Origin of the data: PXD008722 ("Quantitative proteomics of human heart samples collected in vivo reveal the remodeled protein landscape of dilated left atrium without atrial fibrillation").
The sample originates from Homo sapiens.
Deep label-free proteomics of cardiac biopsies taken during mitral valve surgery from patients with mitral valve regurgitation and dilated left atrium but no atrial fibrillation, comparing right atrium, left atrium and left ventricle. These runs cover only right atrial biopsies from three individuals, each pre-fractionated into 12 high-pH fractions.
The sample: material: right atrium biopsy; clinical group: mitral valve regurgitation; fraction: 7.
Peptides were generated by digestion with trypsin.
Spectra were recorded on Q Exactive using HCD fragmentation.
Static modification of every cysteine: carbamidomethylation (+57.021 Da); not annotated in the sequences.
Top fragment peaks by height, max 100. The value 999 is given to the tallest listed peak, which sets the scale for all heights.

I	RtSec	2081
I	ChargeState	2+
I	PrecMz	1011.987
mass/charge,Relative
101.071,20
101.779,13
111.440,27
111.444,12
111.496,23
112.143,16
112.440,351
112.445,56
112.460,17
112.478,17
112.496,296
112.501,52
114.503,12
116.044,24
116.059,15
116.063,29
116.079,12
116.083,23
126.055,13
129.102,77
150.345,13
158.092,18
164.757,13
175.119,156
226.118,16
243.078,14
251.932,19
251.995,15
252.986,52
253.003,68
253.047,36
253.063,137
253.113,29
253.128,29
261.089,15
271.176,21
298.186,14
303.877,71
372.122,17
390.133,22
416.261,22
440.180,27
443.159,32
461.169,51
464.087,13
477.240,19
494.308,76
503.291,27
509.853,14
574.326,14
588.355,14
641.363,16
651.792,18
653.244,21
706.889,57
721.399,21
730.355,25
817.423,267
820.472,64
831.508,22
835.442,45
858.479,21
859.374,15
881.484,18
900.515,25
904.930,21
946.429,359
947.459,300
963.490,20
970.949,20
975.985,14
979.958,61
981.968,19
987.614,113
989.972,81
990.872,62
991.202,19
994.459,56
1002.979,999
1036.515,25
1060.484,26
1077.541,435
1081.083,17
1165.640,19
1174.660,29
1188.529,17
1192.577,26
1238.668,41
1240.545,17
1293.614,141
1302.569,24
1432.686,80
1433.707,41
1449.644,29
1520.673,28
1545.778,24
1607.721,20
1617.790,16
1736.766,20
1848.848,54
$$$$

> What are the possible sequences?
EMEAIRTDNQNFASQLR
Estimated confidence: 99%
Next best: none found

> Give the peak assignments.
101.071 Imm-Q, 158.092 y1-NH3, 175.119 y1, 243.078 b2-H2O, 261.089 b2, 271.176 y2-NH3, 372.122 b3-H2O, 390.133 b3, 416.261 y3, 443.159 b4-H2O, 461.169 b4, 503.291 y4, 574.326 y5, 651.792 b11 2+, 721.399 y6, 730.355 b6, 817.423 y14 2+, 835.442 y7, 859.374 b15-H2O 2+, 946.429 b8, 947.459 y16 2+, 963.490 y8, 1002.979 prec-H2O 2+, 1060.484 b9, 1077.541 y9, 1188.529 b10, 1192.577 y10, 1293.614 y11, 1302.569 b11, 1432.686 y12-NH3, 1449.644 b12, 1520.673 b13, 1545.778 y13-NH3, 1607.721 b14, 1848.848 b16

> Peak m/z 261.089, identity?
m/z 261.089 is labelled b2, which refers to the first 2 residues (EM), charge 1+.

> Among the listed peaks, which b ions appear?
b2, b3, b4, b6, b8, b9, b10, b11, b12, b13, b14 and b16.

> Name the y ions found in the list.
y1, y3, y4, y5, y6, y7, y8, y9, y10, y11, y14 and y16.

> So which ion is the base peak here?
Ion prec-H2O 2+ is the peak at m/z 1002.979: the whole peptide after loss of water.